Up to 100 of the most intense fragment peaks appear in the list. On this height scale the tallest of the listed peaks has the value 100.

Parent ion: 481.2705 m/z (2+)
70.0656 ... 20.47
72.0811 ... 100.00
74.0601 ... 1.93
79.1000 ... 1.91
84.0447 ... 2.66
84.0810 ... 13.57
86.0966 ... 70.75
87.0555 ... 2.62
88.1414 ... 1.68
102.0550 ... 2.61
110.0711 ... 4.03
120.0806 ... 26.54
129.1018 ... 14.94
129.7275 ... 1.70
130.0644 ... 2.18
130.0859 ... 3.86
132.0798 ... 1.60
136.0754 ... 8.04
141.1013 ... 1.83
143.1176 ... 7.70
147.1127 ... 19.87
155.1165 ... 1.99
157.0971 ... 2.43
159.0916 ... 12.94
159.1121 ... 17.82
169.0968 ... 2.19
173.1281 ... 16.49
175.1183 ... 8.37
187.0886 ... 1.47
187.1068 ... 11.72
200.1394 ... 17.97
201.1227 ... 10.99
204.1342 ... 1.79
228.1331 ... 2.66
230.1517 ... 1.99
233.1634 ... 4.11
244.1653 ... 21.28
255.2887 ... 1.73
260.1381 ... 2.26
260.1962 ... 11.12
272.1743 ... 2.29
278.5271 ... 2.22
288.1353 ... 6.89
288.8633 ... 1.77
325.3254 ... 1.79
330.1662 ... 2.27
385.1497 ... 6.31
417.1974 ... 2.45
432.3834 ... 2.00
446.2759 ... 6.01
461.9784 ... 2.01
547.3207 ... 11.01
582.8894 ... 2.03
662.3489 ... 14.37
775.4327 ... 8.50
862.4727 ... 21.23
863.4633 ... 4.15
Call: VSLDTWLK (confidence 99%)
Precursor mass error: -1.6 ppm
Bonds covered: 7 of 7
Organism: Mytilus edulis
Order taken from the database: none
Fragment matches: 72.0811 = imm. V, 74.0601 = imm. T, 84.0810 = imm. K-NH3, 86.0966 = imm. L/I, 129.1018 = y1-H2O, 130.0859 = y1-NH3, 147.1127 = y1, 159.0916 = imm. W, 159.1121 = a2, 169.0968 = b2-H2O, 173.1281 = internal-SL-CO, 187.1068 = b2, 201.1227 = internal-SL, 260.1381 = internal-TW-CO, 260.1962 = y2, 288.1353 = internal-TW, 330.1662 = internal-LDT, 417.1974 = internal-SLDT, 446.2759 = y3, 547.3207 = y4, 662.3489 = y5, 775.4327 = y6, 862.4727 = y7

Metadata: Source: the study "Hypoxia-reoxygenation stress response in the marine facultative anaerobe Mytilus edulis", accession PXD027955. Species: Mytilus edulis. Conditions of this sample: material: digestive gland mitochondria; extract: phosphoprotein enrichment; treatment: hypoxia-reoxygenation (10 min anoxia, 15 min reoxygenation). For digestion, trypsin was used. The peptides were measured on Q Exactive.